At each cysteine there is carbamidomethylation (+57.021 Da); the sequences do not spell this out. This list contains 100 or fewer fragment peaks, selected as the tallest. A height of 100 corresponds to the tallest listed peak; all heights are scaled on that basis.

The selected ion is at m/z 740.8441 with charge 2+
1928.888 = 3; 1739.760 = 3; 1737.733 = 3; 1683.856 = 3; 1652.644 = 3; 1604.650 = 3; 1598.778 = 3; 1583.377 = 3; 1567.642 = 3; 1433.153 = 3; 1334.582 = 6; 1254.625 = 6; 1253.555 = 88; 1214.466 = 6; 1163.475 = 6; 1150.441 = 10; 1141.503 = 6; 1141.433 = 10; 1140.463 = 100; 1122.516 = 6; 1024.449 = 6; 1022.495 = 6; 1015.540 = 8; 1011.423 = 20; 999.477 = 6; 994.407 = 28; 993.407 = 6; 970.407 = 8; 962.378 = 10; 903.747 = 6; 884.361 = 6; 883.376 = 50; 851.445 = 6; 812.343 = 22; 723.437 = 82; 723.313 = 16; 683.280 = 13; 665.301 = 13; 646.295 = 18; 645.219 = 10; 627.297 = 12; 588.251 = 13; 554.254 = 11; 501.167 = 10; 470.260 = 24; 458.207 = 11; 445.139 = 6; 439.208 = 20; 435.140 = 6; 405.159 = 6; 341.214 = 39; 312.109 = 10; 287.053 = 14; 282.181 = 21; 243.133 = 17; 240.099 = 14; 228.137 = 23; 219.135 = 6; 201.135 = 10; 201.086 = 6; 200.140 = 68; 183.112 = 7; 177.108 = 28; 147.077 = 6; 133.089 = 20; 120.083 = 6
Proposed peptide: NLIEQAEQ[Deamidated]DYEK 0.99
PTMs: deamidation on Q8
Mass error: +0.5 ppm
Neutral mass: 1479.674 Da
Order not fixed by the main ion series: N1-L2, Y10-E11
Assigned peaks: y(9) (1140.463); y(10) (1253.555); a(2) (200.140); y(7) (883.376); b(3) (341.214); y(8)-17 (994.407); b(4) (470.260); b(2) (228.137); y(6) (812.343); y(3) (439.208); y(8) (1011.423); IE internal (243.133); y(5)-18 (665.301); y(5) (683.280); y(10)^2+ (627.297); y(4) (554.254); AE internal (201.086); y(8)-18 (993.407); b(9)-18 (1024.449); b(11) (1334.582)

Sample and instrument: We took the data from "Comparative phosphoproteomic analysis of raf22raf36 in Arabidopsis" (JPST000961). Sample species: Arabidopsis thaliana. The study examines how the Raf-like kinases Raf36 and Raf22, which act downstream of SnRK2 kinases, shape abscisic acid (ABA) signalling in Arabidopsis. Phosphoproteomes of wild-type and raf22raf36-1 double mutant plants were compared to find proteins phosphorylated downstream of these kinases. Phosphopeptide-enriched protein digests from Arabidopsis plants analysed by LC-MS/MS on a TripleTOF 5600. The protease here was trypsin. Spectra from TripleTOF 5600.